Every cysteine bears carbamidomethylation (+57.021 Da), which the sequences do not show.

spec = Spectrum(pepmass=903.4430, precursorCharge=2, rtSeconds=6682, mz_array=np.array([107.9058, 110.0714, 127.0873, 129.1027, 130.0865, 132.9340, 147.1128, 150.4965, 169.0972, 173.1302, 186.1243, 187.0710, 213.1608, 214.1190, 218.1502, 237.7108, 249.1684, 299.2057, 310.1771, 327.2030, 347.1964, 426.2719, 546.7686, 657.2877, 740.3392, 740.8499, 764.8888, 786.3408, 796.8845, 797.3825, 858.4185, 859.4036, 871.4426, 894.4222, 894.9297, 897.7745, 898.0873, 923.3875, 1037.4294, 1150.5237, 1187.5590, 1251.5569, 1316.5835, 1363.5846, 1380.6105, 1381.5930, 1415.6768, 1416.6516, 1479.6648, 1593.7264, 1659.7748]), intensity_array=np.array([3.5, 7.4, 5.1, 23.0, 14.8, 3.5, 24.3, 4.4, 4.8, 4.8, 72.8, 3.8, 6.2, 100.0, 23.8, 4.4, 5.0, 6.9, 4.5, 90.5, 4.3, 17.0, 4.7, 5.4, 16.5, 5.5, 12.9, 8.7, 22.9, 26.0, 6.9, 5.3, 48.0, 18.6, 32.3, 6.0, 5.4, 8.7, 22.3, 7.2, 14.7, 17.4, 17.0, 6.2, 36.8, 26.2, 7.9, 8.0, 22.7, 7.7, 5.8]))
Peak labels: 110.0714 imm H, 129.1027 y1-H2O, 130.0865 y1-NH3, 147.1128 y1, 186.1243 a2, 213.1608 VL internal, 214.1190 b2, 218.1502 y2, 299.2057 a3, 310.1771 b3-NH3, 327.2030 b3, 347.1964 y3, 426.2719 b4, 657.2877 y5, 740.3392 y12++, 764.8888 y13-CH4SO++, 786.3408 y6, 796.8845 y13++, 797.3825 y13++ isotope, 871.4426 prec-CH4SO++, 894.4222 prec-H2O++, 894.9297 prec-NH3++, 923.3875 y7, 1037.4294 y8, 1150.5237 y9, 1251.5569 y10, 1363.5846 y11-NH3, 1380.6105 y11, 1415.6768 y12-CH4SO, 1479.6648 y12, 1659.7748 b14
Sequence: NVLVETLNHEM[+15.9949]YEAK - secure, 99%
PTMs: oxidation on M11
Error: +2.7 ppm
Matched intensity: 83%
Protein: Amine oxidase [flavin-containing] B (MAOB, P27338)
Species: Homo sapiens
Order taken from the database: N1-V2, M11-Y12

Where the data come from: Sample from Homo sapiens. The sample: method: Q Exactive, LC-MS/MS. Frag. method: HCD.